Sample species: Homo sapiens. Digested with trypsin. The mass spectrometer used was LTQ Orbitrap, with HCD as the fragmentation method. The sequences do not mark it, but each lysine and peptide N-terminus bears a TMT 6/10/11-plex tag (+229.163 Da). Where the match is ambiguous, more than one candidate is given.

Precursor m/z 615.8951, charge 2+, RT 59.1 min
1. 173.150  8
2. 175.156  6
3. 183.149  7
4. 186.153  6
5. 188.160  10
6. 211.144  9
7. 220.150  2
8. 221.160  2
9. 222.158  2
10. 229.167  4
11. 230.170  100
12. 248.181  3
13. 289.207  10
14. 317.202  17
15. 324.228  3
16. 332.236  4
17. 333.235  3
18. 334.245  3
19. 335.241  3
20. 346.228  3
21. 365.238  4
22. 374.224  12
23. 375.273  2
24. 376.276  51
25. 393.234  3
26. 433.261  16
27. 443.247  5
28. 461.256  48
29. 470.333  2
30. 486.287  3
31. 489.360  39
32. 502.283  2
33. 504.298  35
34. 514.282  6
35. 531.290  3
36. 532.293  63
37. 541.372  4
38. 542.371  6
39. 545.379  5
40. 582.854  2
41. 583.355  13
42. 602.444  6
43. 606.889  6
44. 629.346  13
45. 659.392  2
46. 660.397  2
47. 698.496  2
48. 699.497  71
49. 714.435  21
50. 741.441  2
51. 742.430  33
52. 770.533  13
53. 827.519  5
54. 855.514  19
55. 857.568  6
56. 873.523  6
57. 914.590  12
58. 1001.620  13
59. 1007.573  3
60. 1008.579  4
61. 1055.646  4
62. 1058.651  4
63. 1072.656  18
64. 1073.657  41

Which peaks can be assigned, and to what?
376.276 y1; 489.360 y2; 602.444 y3; 699.497 y4; 770.533 y5; 857.568 y6; 914.590 y7; 317.202 b1; 374.224 b2; 461.256 b3; 532.293 b4; 629.346 b5; 742.430 b6; 855.514 b7; 443.247 b3-H2O; 514.282 b4-H2O; 289.207 a1; 346.228 a2; 433.261 a3; 504.298 a4; 714.435 a6; 827.519 a7; 606.889 precursor-H2O^2+; 183.149 internal PI-CO; 211.144 internal PI; 324.228 internal PIL; 230.170 intact tag

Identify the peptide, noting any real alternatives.
SGSAPILK
Confidence: very strong

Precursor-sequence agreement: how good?
Calculation gives m/z 615.8947, hence an error of +0.6 ppm.

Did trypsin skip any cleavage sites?
There are none.